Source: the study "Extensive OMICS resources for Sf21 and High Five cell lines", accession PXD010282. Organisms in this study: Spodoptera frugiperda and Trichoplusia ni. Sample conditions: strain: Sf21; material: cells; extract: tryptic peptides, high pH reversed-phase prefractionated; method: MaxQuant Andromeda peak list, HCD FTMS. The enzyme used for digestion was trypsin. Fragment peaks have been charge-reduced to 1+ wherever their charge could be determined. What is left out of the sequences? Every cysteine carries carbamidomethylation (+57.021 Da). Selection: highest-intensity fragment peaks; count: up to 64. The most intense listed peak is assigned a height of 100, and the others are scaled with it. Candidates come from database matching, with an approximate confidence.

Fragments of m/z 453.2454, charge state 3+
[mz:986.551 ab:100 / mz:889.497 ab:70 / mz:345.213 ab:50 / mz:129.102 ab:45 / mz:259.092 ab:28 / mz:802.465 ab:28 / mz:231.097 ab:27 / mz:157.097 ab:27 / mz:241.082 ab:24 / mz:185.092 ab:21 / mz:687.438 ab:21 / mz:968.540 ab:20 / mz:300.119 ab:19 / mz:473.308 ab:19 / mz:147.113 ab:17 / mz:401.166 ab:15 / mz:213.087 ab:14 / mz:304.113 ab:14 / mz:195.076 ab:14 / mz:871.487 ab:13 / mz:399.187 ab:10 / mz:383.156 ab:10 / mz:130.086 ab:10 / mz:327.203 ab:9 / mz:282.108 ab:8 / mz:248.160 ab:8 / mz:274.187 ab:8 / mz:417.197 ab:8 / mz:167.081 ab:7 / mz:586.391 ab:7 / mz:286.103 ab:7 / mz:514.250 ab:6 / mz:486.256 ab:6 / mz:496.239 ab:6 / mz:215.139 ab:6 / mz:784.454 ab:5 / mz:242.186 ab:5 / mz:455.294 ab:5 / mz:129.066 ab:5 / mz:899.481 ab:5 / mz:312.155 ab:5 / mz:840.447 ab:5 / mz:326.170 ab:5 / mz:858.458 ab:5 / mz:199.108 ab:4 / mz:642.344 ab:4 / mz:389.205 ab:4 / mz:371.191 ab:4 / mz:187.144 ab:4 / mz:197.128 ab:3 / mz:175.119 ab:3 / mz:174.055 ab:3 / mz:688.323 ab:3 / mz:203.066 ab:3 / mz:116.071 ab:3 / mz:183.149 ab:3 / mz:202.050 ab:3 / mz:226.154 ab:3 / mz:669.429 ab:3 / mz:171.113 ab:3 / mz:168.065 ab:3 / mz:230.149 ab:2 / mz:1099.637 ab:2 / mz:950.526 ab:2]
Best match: EEIPSDTIKPTK (prob. 99%)
Calculated mass: 1356.7137 Da; Precursor mass error: +0.5 ppm; Share of listed intensity explained: 85%; Bonds covered: 10 of 11; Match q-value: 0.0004; Precursor neutral mass: 1356.714 Da; Order taken from the database: none
Fragment assignments:
986.551 y9
889.497 y8
345.213 y3
129.102 y1-H2O
259.092 b2
802.465 y7
231.097 a2
157.097 int PS-CO
241.082 b2-H2O
185.092 int PS
687.438 y6
968.540 y9-H2O
300.119 int PSD
473.308 y4
147.113 y1
401.166 int PSDT
304.113 int SDT
871.487 y8-H2O
130.086 y1-NH3
327.203 y3-H2O
282.108 int PSD-H2O
248.160 y2
417.197 int SDTI
167.081 int PS-H2O
586.391 y5
286.103 int SDT-H2O
514.250 int PSDTI
215.139 int TI
784.454 y7-H2O
242.186 int IK
455.294 y4-H2O
199.108 int PT
642.344 int PSDTIK
187.144 int TI-CO
197.128 int TI-H2O
203.066 int SD
116.071 y2-NH3++
226.154 int KP
669.429 y6-H2O
171.113 int PT-CO
230.149 y2-H2O
1099.637 y10